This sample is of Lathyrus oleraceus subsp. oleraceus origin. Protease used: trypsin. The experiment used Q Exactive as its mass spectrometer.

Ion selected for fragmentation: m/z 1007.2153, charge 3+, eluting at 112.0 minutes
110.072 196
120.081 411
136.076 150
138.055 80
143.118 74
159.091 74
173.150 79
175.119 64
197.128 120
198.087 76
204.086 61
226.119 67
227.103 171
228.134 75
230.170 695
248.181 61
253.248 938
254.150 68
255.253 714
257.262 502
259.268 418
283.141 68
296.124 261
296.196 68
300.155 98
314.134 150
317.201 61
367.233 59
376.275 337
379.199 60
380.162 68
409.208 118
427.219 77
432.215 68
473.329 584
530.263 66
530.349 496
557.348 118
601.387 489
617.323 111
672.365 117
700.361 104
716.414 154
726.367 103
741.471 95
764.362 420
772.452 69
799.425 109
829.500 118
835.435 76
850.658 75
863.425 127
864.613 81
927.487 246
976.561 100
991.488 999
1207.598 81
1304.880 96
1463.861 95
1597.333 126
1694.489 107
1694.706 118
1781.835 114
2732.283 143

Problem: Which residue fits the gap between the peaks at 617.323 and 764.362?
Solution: Observed difference: 147.039. Matching residue: methionine (M) with oxidation. Residue mass: 147.035.

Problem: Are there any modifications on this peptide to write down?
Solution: Yes, it carries a TMT 6/10/11-plex tag on the N-terminus, oxidation on M5 and a TMT 6/10/11-plex tag on K24.

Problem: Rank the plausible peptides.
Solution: (+229.16)-SWGGM(+15.99)VQPESLLEGLLTFLDAGPK(+229.16) (very strong, 99%)

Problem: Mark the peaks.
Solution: y1 (376.275) | y2 (473.329) | y3 (530.349) | y4 (601.387) | y5 (716.414) | y6 (829.500) | y7 (976.561) | b1 (317.201) | b4 (617.323) | b5 (764.362) | b6 (863.425) | b7 (991.488) | b5-64 (700.361) | b6-64 (799.425) | b7-64 (927.487) | a6 (835.435) | internal AGP (226.119) | internal PES-18 (296.124) | internal LEG (300.155) | internal PES (314.134) | internal PESL (427.219) | immonium F (120.081) | immonium W (159.091) | tag ion (230.170)

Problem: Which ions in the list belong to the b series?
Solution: b1, b4, b5, b6 and b7.

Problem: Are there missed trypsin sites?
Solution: No, none.